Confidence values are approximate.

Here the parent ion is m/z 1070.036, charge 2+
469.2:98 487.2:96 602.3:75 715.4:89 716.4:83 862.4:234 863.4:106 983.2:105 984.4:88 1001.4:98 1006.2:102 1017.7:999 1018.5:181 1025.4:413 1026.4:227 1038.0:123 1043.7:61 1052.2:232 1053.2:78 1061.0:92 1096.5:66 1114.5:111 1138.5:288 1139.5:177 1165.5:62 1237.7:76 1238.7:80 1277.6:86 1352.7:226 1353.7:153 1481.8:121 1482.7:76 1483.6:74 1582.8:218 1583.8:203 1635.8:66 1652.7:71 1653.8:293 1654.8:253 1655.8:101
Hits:
1) GASGNVATEDVLYM(+15.99)LDGLGIK, probability 99%
Calculated mass: 2138.0565 Da
Bonds covered: 12 of 20
Source protein: hydroxymethylglutaryl-CoA lyase (CGI_10014727, K1QY22)
Residues: 246-266
Taxon: Magallana gigas
Precursor neutral mass: 2138.057 Da
Fragment annotation: 487.2 -> y(5), 602.3 -> y(6) +D, 715.4 -> y(7) +L, 862.4 -> y(8) +M(+15.99), 1025.4 -> y(9) +Y, 1138.5 -> y(10) +L, 1237.7 -> y(11) +V, 1352.7 -> y(12) +D, 1481.8 -> y(13) +E, 1582.8 -> y(14) +T, 1653.8 -> y(15) +A, 1006.2 -> y(19)^2, 1001.4 -> b(11), 1114.5 -> b(12) +L, 1277.6 -> b(13) +Y, 1652.7 -> b(16) +M(+15.99)LD, 1635.8 -> y(15)-H2O, 469.2 -> b(6)-NH3, 1096.5 -> b(12)-H2O, 1061.0 -> precursor-H2O^2, 863.4 -> y(8) iso1, 1026.4 -> y(9) iso1, 1139.5 -> y(10) iso1, 1353.7 -> y(12) iso1, 1482.7 -> y(13) iso1, 1583.8 -> y(14) iso1, 1654.8 -> y(15) iso1

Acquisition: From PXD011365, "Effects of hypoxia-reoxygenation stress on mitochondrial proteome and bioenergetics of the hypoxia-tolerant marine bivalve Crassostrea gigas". The sample is from Magallana gigas. Proteolysis: trypsin. Fragment m/z values are accurate only to about 0.5.